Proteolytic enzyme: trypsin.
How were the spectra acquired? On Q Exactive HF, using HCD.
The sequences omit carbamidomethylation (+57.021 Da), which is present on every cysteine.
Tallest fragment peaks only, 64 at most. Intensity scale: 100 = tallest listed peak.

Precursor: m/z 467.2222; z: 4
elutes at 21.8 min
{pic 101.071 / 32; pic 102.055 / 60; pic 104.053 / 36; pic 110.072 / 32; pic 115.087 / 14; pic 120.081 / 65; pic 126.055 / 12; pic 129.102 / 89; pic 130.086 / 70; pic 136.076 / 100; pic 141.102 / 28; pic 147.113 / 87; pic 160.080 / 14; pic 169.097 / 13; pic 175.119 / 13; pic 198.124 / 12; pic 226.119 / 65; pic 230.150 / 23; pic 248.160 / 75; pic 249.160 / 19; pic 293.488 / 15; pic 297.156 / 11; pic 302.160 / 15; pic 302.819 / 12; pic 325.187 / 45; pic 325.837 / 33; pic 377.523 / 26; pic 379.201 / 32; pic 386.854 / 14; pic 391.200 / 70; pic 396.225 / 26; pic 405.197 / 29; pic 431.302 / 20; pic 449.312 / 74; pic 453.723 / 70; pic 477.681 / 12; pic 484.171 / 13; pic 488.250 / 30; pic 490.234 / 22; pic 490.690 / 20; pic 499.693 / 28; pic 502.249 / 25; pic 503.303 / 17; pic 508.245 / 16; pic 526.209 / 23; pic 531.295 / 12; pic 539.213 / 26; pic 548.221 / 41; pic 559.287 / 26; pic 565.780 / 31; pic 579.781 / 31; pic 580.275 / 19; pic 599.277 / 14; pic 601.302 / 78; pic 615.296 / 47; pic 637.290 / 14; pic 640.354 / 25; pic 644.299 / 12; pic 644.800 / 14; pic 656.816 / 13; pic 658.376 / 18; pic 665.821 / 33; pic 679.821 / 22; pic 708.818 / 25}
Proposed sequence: APQVYVLPPPEEEMTK and a calcium ion in place of two protons (+37.947 Da), position not fixed by the fragments, fairly confident, 90%
Precursor neutral mass: 1864.860 Da
What each peak is: 147.11 = y1 +K | 248.16 = y2 +T | 379.20 = y3 +M | 508.25 = y4 +E | 637.29 = y5 +E | 499.69 = y8++ +PPE(+37.95) | 548.22 = y9++ +P | 169.10 = b2 +AP | 297.16 = b3 +Q | 396.23 = b4 +V | 559.29 = b5 +Y | 129.10 = y1-H2O | 130.09 = y1-NH3 | 230.15 = y2-H2O | 490.23 = y4-H2O | 490.69 = y8-H2O++ | 539.21 = y9-H2O++ | 141.10 = a2 | 531.30 = a5 | 325.19 = int PQV | 391.20 = int QVY | 488.25 = int PQVY | 101.07 = imm Q | 102.06 = imm E | 104.05 = imm M | 136.08 = imm Y